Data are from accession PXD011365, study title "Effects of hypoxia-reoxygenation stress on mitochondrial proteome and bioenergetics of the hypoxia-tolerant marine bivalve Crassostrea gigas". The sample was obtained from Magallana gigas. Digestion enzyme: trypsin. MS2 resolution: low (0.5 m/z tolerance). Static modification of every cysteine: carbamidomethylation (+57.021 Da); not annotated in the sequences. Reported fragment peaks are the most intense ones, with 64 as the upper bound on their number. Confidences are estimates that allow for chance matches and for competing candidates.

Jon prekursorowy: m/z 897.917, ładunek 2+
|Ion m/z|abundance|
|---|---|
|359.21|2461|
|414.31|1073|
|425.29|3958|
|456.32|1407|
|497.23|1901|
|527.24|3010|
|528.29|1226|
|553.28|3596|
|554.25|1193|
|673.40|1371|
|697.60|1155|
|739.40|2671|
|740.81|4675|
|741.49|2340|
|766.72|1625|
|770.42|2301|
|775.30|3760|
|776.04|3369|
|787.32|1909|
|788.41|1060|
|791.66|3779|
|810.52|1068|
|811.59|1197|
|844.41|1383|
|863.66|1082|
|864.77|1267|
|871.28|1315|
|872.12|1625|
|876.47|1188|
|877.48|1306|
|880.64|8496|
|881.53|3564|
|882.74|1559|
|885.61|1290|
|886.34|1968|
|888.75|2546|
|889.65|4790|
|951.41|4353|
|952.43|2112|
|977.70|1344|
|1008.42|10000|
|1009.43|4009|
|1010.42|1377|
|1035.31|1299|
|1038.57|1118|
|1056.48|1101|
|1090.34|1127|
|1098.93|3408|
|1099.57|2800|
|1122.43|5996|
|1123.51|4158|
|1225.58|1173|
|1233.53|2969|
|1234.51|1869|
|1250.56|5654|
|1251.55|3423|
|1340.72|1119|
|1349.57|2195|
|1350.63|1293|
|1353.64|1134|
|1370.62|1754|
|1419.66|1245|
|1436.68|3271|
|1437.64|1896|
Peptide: NMLSVQNGPDWQSYR
How sure: very strong
Alternatives: n/a
Mods: none
Formula: C77H115N23O25S
Matched intensity: 56%
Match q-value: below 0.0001
Observed mass: 1793.819 Da
Residues whose order the peaks leave open: N1-M2, P9-D10, S13-R15
Labelled peaks: {"y_3": 425.29, "y_4": 553.28, "y_5": 739.40, "y_7": 951.41, "y_8": 1008.42, "y_9": 1122.43, "y_10": 1250.56, "y_11": 1349.57, "y_12": 1436.68, "y_13++": 775.30, "b_3": 359.21, "b_6": 673.40, "b_7": 787.32, "b_8": 844.41, "b_10": 1056.48, "b_12": 1370.62, "y_10-NH3": 1233.53, "y_12-NH3": 1419.66, "b_5-H2O": 527.24, "b_7-NH3": 770.42, "b_10-H2O": 1038.57, "b_11-NH3": 1225.58, "b_12-NH3": 1353.64, "y_4 isotope": 554.25, "b_7 isotope": 788.41, "y_7 isotope": 952.43, "y_8 isotope": 1009.43, "y_9 isotope": 1123.51, "y_10-NH3 isotope": 1234.51, "y_10 isotope": 1251.55, "y_11 isotope": 1350.63, "y_12 isotope": 1437.64}